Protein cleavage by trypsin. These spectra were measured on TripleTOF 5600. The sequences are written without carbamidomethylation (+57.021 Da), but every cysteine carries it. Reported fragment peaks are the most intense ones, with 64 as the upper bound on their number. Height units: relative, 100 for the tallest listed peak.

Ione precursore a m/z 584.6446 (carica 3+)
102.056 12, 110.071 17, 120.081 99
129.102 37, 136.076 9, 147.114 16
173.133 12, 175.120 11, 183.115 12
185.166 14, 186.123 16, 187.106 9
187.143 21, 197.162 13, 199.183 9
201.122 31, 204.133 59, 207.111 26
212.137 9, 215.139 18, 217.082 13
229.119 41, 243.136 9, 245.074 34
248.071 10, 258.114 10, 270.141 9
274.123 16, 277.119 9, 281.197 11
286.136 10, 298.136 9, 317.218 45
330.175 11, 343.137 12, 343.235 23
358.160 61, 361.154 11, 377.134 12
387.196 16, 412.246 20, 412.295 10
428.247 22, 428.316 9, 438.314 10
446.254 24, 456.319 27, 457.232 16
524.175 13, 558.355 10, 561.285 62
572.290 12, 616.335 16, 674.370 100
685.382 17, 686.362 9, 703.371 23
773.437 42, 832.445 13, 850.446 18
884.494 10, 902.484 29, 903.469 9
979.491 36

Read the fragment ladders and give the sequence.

The 3+ precursor at m/z 584.6446 corresponds to a neutral mass of 1750.912 Da.

y fragments, read from the C-terminus, starting with one water and one proton (19.018):
y1 147.114: +128.096 = K
y2 204.133: +57.019 = G
y3 317.218: +113.085 = L/I
y4 446.254: +129.036 = E
y5 561.285: +115.031 = D
y6 674.370: +113.085 = L/I
y7 773.437: +99.067 = V
y8 902.484: +129.047 = E
Spacing between the final y ion and MH+: 849.44 = unidentified residues

b ladder (N-terminus first), start = proton (1.007):
b? 343.235: +342.228 = unidentified residues
b? 456.319: +113.084 = L/I
b? 703.371: +247.052 = a gap that could be C(+57.02) + S
b? 850.446: +147.075 = F
b? 979.491: +129.045 = E

Partial sequence: (342.228 Da)L(247.052 Da)FEVLDELGK. Each L may be isoleucine.

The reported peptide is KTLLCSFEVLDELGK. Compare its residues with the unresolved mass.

The gap of 342.228 is KTL, calculated 342.227.
The gap of 247.052 is C(+57.02)S, calculated 247.063.
Calculated mass 1750.918 Da; observed 1750.912 Da.

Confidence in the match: high, 99%
Ion assignments:
mz,ion
102.06,Imm-E
120.08,Imm-F
129.10,y(1)-18
147.11,y(1)
186.12,y(2)-18
187.11,y(2)-17
187.14,int(TL-28)
201.12,int(EV-28)
204.13,y(2)
212.14,b(2)-18
215.14,int(TL)
217.08,int(DE-28)
229.12,int(EV)
245.07,int(DE)
248.07,int(CS)
274.12,int(LC)
277.12,int(FE)
317.22,y(3)
343.24,b(3)
358.16,int(LDE)
361.15,int(LCS)
428.25,y(4)-18
438.31,b(4)-18
446.25,y(4)
456.32,b(4)
561.29,y(5)
674.37,y(6)
685.38,b(6)-18
686.36,b(6)-17
703.37,b(6)
773.44,y(7)
832.45,b(7)-18
850.45,b(7)
902.48,y(8)
979.49,b(8)